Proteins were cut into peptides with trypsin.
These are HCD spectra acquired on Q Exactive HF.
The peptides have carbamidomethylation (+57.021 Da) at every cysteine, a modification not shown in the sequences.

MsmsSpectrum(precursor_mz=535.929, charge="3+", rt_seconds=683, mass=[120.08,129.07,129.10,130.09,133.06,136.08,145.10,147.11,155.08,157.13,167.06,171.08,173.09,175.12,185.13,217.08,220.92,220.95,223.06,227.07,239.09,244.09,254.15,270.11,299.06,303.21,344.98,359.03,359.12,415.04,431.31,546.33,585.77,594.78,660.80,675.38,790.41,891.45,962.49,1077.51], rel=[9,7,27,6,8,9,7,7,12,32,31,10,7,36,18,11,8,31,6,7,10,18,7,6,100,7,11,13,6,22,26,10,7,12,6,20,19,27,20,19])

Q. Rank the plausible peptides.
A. LATDQDATDEDKKR
ID confidence: 99%

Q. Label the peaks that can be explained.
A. y(1) = 175.12, y(2) = 303.21, y(3) = 431.31, y(4) = 546.33, y(5) = 675.38, y(6) = 790.41, y(7) = 891.45, y(8) = 962.49, y(9) = 1077.51, y(11)^2+ = 660.80, b(2) = 185.13, y(10)-NH3^2+ = 594.78, a(2) = 157.13, int DQD = 359.12